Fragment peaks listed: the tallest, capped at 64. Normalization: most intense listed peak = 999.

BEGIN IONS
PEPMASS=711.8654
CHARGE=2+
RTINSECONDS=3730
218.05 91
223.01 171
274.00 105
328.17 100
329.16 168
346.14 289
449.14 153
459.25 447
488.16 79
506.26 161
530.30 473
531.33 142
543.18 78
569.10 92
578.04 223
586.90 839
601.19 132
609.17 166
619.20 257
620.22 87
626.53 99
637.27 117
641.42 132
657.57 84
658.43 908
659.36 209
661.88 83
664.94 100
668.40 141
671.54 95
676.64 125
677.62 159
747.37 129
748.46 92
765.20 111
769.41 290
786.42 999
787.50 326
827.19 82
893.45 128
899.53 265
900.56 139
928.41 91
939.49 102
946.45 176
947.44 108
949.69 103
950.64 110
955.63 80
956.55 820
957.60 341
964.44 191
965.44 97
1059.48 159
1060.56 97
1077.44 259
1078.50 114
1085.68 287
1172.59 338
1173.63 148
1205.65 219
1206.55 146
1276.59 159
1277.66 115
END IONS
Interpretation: SYSEGLQQALQAK, probability 99%
PTMs: none
Elemental formula: C61H99N17O22
Monoisotopic mass: 1421.7151 Da
Share of listed intensity explained: 82%
Bonds covered: 12 of 12
Taxon: Mesomycoplasma hyopneumoniae
Neutral mass: 1421.716 Da
Labelled peaks: y7 786.42, y6 658.43, y11 2+ 586.90, y9 956.55, y5 530.30, y4 459.25, y9 isotope 957.60, y11 1172.59, y7 isotope 787.50, y7-NH3 769.41, y3 346.14, y10 1085.68, y8 899.53, b10 1077.44, b6-H2O 619.20, b11 1205.65, y6 isotope 659.36, b9 964.44, b9-H2O 946.45, a2 223.01, y3-NH3 329.16, b5-H2O 506.26, b10-H2O 1059.48, b12 1276.59, b4-H2O 449.14, y11 isotope 1173.63, b11 isotope 1206.55, y5 isotope 531.33, y12 2+ 668.40, y8 isotope 900.56, b7-H2O 747.37, b8 893.45, b6 637.27, b12 isotope 1277.66, b10 isotope 1078.50, b7 765.20, y9-NH3 939.49, y3-H2O 328.17, b10-H2O isotope 1060.56, b9 isotope 965.44, y2 218.05, b6-H2O isotope 620.22, y10 2+ 543.18

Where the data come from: Species listed for the study: Mesomycoplasma hyopneumoniae 232 and Mycoplasma feriruminatoris. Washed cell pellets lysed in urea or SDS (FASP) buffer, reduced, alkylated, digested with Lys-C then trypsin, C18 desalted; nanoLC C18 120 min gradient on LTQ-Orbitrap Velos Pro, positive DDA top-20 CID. Conditions of this sample: strain: 232; material: cells; medium: Hayflick medium without glucose with 0.5% sodium pyruvate; time: 48 h growth. Enzyme used for proteolysis: trypsin. The spectra come from LTQ Orbitrap Velos, and fragmentation was by CID. Expect fragment mass errors of up to 0.5 m/z.